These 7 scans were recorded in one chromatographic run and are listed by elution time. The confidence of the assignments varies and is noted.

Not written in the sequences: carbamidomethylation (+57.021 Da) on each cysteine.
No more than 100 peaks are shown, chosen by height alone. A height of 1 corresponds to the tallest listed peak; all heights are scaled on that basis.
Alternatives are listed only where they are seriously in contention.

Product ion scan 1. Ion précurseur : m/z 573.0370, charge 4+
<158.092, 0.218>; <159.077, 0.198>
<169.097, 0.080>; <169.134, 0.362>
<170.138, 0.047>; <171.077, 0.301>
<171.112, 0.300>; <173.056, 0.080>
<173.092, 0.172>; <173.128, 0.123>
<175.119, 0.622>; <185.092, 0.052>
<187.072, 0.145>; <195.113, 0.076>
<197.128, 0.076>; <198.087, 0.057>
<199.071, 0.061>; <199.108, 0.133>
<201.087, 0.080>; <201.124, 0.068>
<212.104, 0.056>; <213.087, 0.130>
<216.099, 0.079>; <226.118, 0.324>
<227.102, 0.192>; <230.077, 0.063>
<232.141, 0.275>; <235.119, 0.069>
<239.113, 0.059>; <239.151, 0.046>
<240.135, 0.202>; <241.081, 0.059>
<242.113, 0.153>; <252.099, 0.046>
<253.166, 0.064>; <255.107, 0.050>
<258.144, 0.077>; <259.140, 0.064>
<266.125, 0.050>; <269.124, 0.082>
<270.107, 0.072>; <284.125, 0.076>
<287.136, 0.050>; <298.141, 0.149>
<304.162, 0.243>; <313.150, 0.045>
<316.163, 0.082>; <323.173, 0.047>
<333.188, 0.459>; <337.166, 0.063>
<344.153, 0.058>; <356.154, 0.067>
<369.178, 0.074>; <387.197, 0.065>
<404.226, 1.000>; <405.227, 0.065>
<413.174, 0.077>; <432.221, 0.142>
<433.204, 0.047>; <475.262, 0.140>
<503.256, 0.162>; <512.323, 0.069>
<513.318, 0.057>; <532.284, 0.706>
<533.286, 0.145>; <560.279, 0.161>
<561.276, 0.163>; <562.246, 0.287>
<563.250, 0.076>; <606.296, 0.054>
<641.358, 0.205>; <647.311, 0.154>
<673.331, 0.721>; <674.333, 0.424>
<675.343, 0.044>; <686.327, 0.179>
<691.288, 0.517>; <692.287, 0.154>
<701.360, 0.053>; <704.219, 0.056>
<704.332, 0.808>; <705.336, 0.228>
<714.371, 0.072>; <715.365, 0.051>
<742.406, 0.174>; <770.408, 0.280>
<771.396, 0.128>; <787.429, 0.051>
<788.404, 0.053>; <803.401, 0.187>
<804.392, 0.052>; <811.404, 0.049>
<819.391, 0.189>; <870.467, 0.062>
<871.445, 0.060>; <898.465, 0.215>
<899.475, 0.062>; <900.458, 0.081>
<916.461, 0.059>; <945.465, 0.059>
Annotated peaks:
158.09,y1-NH3
171.11,b2
175.12,y1
230.08,int. GDG
259.14,y2-NH3
266.13,int. GAH
316.16,y3-NH3
333.19,y3
344.15,y8-NH3++
369.18,int. PVGD
387.20,y4-NH3
404.23,y4
405.23,y4 isotope
475.26,y5
532.28,y6
533.29,y6 isotope
647.31,y7
686.33,y8-H2O
704.33,y8
705.34,y8 isotope
803.40,y9
900.46,y10
Putative IDs:
1. VAERSQ(deam)LGAHHTTPVGDGAAGTR 0.60
2. VAERSQLGAHHTTPVGDGAAGTR picked at isotope +1 0.30
Either deamidation, or the instrument picked a heavier isotope.

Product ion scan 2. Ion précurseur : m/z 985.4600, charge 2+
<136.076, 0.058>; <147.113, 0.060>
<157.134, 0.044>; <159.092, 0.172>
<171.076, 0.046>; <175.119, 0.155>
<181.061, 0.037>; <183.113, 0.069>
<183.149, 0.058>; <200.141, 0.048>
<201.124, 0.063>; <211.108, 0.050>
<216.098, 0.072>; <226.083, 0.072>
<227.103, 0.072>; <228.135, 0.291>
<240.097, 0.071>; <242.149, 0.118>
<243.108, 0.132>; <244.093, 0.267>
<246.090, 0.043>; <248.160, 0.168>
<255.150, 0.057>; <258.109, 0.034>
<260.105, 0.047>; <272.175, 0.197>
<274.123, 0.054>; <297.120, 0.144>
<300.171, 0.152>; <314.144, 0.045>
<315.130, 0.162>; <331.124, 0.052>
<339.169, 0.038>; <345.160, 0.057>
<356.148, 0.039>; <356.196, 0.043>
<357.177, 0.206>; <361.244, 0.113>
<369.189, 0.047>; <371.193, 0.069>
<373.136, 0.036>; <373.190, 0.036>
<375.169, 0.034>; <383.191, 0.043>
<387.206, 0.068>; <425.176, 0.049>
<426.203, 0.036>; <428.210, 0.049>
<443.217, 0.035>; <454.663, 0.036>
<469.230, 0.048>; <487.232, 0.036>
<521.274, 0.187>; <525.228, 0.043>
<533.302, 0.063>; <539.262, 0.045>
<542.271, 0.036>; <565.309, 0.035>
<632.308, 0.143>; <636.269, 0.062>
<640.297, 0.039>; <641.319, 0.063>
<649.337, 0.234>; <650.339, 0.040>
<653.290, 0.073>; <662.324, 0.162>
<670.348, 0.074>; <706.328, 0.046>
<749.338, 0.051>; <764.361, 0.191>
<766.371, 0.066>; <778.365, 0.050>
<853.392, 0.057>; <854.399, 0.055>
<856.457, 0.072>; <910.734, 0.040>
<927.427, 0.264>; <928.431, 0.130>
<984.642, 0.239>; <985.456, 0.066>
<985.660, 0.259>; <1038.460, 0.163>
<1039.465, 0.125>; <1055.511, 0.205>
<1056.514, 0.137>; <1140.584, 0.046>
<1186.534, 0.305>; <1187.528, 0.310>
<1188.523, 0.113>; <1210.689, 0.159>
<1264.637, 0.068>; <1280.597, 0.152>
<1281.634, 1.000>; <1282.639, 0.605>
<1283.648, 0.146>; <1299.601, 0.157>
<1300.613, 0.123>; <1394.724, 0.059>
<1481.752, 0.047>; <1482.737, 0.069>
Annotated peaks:
136.08,Imm-Y
147.11,y1
200.14,a2
211.11,b2-NH3
228.14,b2
248.16,y2
297.12,int. NEA-H2O
314.14,int. ANQ
315.13,int. NEA
339.17,b3-H2O
356.20,int. NQL
357.18,b3
361.24,y3
373.19,int. QLM
375.17,int. CLT
428.21,b4
487.23,int. NQLM
521.27,y4
525.23,b5-NH3
632.31,y5-NH3
649.34,y5
650.34,y5 isotope
653.29,b6-NH3
764.36,y6
766.37,b7-NH3
927.43,y7
928.43,y7 isotope
1038.46,y8-NH3
1039.47,y8-NH3 isotope
1186.53,y9
1187.53,y9 isotope
1188.52,y9 2nd isotope
1299.60,y10
1300.61,y10 isotope
Putative IDs:
1. INEANQLMQYDQCLTK picked at isotope +1 0.80
2. INEAN(deam)QLMQYDQCLTK 0.05
3. INEANQ(deam)LMQYDQCLTK 0.05

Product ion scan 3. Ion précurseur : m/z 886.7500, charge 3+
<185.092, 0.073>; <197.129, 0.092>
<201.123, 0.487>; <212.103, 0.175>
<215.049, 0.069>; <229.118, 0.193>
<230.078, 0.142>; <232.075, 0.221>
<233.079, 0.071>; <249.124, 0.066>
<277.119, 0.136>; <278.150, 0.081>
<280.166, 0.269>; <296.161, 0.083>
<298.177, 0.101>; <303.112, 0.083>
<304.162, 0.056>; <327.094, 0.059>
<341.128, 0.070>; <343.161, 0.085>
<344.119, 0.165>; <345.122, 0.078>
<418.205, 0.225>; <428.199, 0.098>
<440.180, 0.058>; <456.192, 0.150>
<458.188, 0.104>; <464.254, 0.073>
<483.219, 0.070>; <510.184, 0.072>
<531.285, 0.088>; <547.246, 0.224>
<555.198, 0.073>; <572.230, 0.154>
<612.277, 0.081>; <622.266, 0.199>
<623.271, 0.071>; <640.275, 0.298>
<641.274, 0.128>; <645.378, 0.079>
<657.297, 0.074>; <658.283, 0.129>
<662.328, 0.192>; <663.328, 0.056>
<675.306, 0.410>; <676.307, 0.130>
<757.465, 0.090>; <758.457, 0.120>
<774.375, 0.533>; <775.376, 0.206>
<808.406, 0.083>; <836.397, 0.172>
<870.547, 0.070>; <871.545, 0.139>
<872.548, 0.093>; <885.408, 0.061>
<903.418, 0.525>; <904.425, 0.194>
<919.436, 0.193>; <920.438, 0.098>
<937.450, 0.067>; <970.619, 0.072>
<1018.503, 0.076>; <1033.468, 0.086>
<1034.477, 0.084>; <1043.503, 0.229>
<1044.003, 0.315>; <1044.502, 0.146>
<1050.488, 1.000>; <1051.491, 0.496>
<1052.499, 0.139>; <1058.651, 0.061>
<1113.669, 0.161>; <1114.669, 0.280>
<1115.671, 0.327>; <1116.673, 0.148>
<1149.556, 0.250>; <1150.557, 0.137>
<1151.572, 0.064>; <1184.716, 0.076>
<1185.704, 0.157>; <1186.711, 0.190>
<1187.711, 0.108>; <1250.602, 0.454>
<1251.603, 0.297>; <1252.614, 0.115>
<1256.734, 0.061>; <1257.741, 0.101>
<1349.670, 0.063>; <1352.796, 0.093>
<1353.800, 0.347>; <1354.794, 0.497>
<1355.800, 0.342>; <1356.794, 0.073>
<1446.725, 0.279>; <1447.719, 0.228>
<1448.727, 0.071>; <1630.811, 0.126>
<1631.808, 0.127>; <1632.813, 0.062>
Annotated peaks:
185.09,int. PS
197.13,int. PV
201.12,a2
212.10,int. NP
229.12,b2
230.08,int. ND
249.12,int. FE-CO
277.12,int. FE
278.15,int. PPT-H2O
280.17,int. PVT-H2O
296.16,int. PPT
298.18,int. PVT
304.16,y2
343.16,b3
344.12,int. NDN
345.12,int. CPS
418.21,y3
440.18,b4-H2O
456.19,int. PPTC
458.19,b4
547.25,y4
572.23,b5
640.28,int. PPTCPS
641.27,int. PPTCPS isotope
657.30,y5-H2O
658.28,y5-NH3
675.31,y5
676.31,y5 isotope
774.38,y6
775.38,y6 isotope
903.42,y7
904.43,y7 isotope
937.45,y16-H2O++
1033.47,y8-NH3
1034.48,y8-NH3 isotope
1043.50,y18++
1044.00,y18++ isotope
1044.50,y18++ 2nd isotope
1050.49,y8
1051.49,y8 isotope
1052.50,y8 2nd isotope
1149.56,y9
1150.56,y9 isotope
1250.60,y10
1251.60,y10 isotope
1252.61,y10 2nd isotope
1349.67,y11
1446.73,y12
1447.72,y12 isotope
1448.73,y12 2nd isotope
1630.81,y14
1631.81,y14 isotope
1632.81,y14 2nd isotope
Putative IDs:
1. DINDNPPTCPSPVTVFEVQENER picked at isotope +1 0.90
Modified residues: only the fixed ones
Elemental formula: C112H173N31O42S

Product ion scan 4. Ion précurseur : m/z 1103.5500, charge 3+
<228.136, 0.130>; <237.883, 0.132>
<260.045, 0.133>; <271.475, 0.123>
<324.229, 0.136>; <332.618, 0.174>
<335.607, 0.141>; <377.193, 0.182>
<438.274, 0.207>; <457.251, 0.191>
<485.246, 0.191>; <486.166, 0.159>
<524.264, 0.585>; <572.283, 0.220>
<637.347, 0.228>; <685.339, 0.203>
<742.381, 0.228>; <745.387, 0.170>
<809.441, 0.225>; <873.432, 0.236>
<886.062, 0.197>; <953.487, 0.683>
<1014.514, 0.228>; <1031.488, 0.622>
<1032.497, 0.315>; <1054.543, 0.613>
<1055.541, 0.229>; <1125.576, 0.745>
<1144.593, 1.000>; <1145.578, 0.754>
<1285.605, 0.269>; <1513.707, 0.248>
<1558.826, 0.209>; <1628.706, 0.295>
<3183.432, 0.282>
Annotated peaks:
228.14,int. IN
324.23,int. IPI
377.19,y3
438.27,int. PIIN
485.25,b4
524.26,y4
572.28,b5
637.35,y5
742.38,b7
809.44,y7
873.43,b8
953.49,y9
1031.49,b10
1032.50,b10 isotope
1054.54,y10
1055.54,y10 isotope
1125.58,y11
1144.59,b11
1285.61,y12
1513.71,y14
1628.71,y15
Putative IDs:
1. AIYHSLGMTGIPIINVN(deam)NNCATGSTALFMAR 0.65
2. AIYHSLGMTGIPIINVNN(deam)NCATGSTALFMAR 0.10
3. AIYHSLGMTGIPIINVNNN(deam)CATGSTALFMAR 0.10
4. AIYHSLGMTGIPIIN(deam)VNNNCATGSTALFMAR 0.05
These differ only in where the modification sits.

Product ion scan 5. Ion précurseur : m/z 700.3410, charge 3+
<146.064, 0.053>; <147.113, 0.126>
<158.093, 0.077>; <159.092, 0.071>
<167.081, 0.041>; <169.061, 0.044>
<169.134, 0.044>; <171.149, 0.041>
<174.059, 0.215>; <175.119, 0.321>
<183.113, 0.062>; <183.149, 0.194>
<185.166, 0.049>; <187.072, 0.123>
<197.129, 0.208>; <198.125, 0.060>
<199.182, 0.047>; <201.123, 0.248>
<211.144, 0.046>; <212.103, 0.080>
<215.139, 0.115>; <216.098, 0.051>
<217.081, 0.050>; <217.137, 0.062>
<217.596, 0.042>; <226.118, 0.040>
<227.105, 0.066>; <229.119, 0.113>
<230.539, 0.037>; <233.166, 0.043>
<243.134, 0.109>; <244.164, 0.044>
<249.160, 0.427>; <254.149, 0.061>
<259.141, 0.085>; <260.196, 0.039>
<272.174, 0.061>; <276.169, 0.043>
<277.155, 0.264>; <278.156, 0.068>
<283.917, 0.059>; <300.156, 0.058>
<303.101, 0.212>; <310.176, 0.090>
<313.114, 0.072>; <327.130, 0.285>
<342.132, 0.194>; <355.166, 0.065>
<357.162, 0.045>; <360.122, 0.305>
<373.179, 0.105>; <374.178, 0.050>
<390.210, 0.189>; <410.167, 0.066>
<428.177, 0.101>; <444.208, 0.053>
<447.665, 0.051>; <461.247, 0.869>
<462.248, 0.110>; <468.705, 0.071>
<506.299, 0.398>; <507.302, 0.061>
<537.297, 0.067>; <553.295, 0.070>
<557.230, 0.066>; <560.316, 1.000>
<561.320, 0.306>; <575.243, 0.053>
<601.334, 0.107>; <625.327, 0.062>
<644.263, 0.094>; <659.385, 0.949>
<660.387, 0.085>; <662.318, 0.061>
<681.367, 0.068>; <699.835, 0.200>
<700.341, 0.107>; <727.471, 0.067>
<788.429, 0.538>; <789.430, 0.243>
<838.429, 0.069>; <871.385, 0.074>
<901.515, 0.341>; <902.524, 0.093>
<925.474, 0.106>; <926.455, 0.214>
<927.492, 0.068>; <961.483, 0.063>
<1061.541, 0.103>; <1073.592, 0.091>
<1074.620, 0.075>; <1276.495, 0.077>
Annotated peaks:
158.09,y1-NH3
175.12,y1
201.12,int. EV-CO
212.10,int. PN
215.14,int. LE-CO
216.10,int. NT
217.08,int. DT
229.12,int. EV
243.13,int. LE
249.16,a2
276.17,y2
277.16,b2
278.16,b2 isotope
327.13,int. PND
374.18,int. EML
390.21,y3
428.18,int. PNDT
461.25,y4
462.25,y4 isotope
560.32,y5
561.32,y5 isotope
659.39,y6
660.39,y6 isotope
700.34,precursor+++
788.43,y7
789.43,y7 isotope
901.52,y8
902.52,y8 isotope
Putative IDs:
1. IYFPNDTSEMLEVVANTR 0.99
Modified residues: none
Elemental formula: C92H143N23O31S

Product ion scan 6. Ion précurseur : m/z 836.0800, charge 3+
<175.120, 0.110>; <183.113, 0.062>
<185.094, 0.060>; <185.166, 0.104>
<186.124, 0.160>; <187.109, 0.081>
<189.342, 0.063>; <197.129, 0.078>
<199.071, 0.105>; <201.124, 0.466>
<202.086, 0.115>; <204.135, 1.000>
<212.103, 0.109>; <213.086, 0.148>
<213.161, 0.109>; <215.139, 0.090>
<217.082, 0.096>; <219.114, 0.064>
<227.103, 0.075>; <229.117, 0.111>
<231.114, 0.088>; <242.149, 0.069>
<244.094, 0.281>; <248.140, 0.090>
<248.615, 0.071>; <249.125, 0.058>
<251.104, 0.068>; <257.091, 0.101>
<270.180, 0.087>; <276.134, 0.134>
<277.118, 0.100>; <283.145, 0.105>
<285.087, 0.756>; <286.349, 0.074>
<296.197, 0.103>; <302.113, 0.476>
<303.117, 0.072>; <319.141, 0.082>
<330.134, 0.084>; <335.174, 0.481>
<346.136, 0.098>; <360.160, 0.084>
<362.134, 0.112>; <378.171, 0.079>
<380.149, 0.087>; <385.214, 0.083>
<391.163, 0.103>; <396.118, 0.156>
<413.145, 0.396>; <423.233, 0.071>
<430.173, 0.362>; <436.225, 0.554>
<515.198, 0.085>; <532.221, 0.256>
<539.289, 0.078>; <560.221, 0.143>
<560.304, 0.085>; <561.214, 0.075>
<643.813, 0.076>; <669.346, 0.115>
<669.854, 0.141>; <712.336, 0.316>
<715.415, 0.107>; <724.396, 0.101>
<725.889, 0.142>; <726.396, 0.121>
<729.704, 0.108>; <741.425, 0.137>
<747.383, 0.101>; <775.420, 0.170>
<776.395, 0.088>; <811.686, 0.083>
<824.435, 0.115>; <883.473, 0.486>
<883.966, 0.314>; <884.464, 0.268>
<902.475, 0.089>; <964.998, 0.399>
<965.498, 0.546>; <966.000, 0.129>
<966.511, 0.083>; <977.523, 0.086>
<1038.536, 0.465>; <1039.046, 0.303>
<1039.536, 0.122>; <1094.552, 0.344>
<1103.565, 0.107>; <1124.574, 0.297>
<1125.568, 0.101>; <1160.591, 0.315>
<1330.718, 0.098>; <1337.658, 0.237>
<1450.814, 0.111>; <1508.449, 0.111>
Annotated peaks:
186.12,y2-H2O
187.11,y2-NH3
204.14,y2
270.18,int. VLG
302.11,b2
303.12,b2 isotope
335.17,y3
362.13,int. YSE-H2O
380.15,int. YSE
391.16,int. DQF
413.15,b3-NH3
430.17,b3
436.23,y4
560.22,b4-NH3
669.35,y12++
669.85,y12++ isotope
712.34,y6
725.89,y13++
726.40,y13++ isotope
775.42,y14++
883.47,y16++
965.00,y17++
965.50,y17++ isotope
966.00,y17++ 2nd isotope
1038.54,y18++
1039.05,y18++ isotope
1124.57,y10
1125.57,y10 isotope
Putative IDs:
1. WDQFYSEVLGRPTTLFETMGK picked at isotope +1 0.90
Modified residues: none
Elemental formula: C115H169N27O34S

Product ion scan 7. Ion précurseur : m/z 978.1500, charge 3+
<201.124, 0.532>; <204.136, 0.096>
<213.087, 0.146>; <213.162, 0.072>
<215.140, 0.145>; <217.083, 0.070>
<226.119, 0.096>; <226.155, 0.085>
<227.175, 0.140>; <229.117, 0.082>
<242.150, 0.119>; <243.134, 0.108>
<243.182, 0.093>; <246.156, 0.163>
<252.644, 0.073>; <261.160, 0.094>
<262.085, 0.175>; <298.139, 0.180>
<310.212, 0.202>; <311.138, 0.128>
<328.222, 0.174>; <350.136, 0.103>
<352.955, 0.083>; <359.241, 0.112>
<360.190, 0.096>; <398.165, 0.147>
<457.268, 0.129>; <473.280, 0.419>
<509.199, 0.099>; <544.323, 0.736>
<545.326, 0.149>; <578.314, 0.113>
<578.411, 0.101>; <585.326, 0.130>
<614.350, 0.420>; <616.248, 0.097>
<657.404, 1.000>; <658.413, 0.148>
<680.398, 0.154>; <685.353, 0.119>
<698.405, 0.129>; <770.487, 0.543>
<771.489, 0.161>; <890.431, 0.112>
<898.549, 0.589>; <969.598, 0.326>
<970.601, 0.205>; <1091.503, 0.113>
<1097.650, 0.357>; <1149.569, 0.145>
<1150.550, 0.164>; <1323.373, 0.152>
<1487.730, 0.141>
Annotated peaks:
215.14,int. LT
226.12,int. QP
227.18,b2
242.15,int. QL
243.13,int. LE
246.16,y2
262.09,int. TC
310.21,b3-H2O
328.22,b3
359.24,y3
398.17,int. PQGD
457.27,int. LTLE
473.28,y4
544.32,y5
545.33,y5 isotope
657.40,y6
658.41,y6 isotope
680.40,b6-H2O
685.35,y12-NH3++
698.41,b6
770.49,y7
771.49,y7 isotope
898.55,y8
969.60,y9
970.60,y9 isotope
1097.65,y10
Putative IDs:
1. LLTLEQPQGDSMMTCEQAQLLANLAR picked at isotope +1 0.75
2. LLTLEQPQ(deam)GDSMMTCEQAQLLANLAR 0.15
Either deamidation, or the instrument picked a heavier isotope.

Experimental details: The sample material stems from Homo sapiens. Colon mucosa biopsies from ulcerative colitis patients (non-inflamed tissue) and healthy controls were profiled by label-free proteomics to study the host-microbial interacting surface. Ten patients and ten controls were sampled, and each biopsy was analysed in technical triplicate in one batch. Protease used: trypsin. The data were collected using HCD fragmentation.